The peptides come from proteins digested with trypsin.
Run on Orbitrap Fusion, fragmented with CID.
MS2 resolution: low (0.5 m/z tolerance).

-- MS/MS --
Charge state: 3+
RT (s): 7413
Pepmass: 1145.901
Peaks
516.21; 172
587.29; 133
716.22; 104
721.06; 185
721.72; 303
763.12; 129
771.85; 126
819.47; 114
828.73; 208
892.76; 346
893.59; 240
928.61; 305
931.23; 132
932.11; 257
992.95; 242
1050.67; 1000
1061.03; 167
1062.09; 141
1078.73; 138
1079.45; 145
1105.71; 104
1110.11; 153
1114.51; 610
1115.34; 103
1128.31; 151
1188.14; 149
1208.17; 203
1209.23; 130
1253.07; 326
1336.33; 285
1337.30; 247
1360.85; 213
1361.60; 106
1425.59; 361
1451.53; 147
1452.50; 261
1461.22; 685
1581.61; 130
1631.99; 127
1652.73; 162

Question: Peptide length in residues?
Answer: 28 residues.

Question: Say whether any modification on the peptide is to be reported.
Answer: Yes. The peptide carries the following: a TMT 6/10/11-plex tag on the N-terminus and a TMT 6/10/11-plex tag on K2.

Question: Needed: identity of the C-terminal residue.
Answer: It is arginine (R).

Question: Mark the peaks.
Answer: 516.21 y(4), 587.29 y(5) +A, 716.22 y(6) +E, 932.11 y(8) +TD, 1061.03 y(9) +E, 1208.17 y(10) +F, 1336.33 y(12) +GA, 1253.07 y(23)++, 931.23 b(5), 721.72 b(10)++, 771.85 b(11)++ +T, 828.73 b(12)++ +L, 892.76 b(13)++ +E, 928.61 b(14)++ +A, 992.95 b(15)++ +E, 1050.67 b(16)++ +D, 1079.45 b(17)++ +G, 1114.51 b(18)++ +A, 1188.14 b(19)++ +F, 1360.85 b(22)++ +ETD, 1425.59 b(23)++ +E, 1461.22 b(24)++ +A, 1105.71 b(18)-H2O++ or b(18)-NH3++, 1451.53 y(13) or b(24)-H2O++, 1062.09 y(9) iso1, 1209.23 y(10) iso1, 1337.30 y(12) iso1

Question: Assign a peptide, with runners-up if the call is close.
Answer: {"(tmt)-IK(tmt)GSSPGIQDTLEAEDGAFETDEAPEDR": "confident, 99%"}

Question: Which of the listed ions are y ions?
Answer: y4, y5, y6, y8, y9, y10, y12 and y23.

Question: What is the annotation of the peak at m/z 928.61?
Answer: m/z 928.61: b(14)++, the first 14 residues (IKGSSPGIQDTLEA), charge 2+.

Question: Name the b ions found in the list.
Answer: b5, b10, b11, b12, b13, b14, b15, b16, b17, b18, b19, b22, b23 and b24.

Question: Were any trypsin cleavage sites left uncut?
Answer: 1 missed, following K2.